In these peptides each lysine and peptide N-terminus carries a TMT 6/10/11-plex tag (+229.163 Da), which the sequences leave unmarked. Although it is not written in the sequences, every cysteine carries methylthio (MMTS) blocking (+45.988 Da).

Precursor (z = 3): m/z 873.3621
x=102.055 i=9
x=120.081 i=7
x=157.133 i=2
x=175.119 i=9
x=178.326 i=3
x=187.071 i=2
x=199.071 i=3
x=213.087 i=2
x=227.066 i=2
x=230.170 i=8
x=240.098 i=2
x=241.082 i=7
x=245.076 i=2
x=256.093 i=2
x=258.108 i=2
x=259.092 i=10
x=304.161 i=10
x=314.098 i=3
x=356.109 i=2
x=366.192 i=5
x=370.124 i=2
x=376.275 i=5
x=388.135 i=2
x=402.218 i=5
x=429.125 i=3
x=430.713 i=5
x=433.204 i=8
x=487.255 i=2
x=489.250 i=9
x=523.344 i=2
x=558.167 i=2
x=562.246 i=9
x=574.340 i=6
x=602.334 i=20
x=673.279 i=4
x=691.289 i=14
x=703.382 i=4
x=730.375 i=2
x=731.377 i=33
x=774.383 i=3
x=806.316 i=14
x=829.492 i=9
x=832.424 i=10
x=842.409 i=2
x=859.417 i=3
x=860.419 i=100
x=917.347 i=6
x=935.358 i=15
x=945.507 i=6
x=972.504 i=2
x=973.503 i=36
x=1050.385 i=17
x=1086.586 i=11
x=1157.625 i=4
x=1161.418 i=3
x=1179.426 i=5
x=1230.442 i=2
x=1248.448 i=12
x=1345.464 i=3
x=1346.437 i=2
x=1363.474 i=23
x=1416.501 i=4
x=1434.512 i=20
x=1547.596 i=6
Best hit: GDSIEEILADS[+79.9663]EDEDEEEER
Estimated confidence: 99%
Next best: n/a
Chemical formula: C99[13C]4H162N24[15N]O52P
Theoretical neutral mass: 2617.0643 Da
Cleavages seen: 18 of 19
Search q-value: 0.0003
From protein: RRP12-like protein (Rrp12, Q6P5B0)
Position in protein: 1071-1090
Organism: Mus musculus
Order not fixed by the main ion series: G1-D2
Interpreted peaks: y1 at 175.119, y2 at 304.161, y3 at 433.204, y4 at 562.246, y5 at 691.289, y6 at 806.316, y7 at 935.358, y8 at 1050.385, y9 at 1179.426, y10 at 1346.437, b2 at 402.218, b3 at 489.250, b4 at 602.334, b5 at 731.377, b6 at 860.419, b7 at 973.503, b8 at 1086.586, b9 at 1157.625, y5-H2O at 673.279, y7-H2O at 917.347, y9-H2O at 1161.418, y10-H3PO4 at 1248.448, y11-H3PO4 at 1363.474, y12-H3PO4 at 1434.512, y13-H3PO4 at 1547.596, b6-H2O at 842.409, a4 at 574.340, a5 at 703.382, a6 at 832.424, a7 at 945.507, AD internal at 187.071, ED-H2O internal at 227.066, EE-H2O internal at 241.082, ED internal at 245.076, EE internal at 259.092, EEE-H2O internal at 370.124, EEE internal at 388.135, E immonium at 102.055, intact tag at 230.170

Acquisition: Sample organism: Mus musculus. Sample conditions: strain: C57BL/6J; material: quadriceps muscle; extract: TiO2 phosphopeptide enrichment (acetyl-lysine flow-through); sex: female; mixed groups: young, aged, aged + Corylin, pooled reference. Protease: trypsin. Spectra were acquired on Orbitrap Fusion Lumos.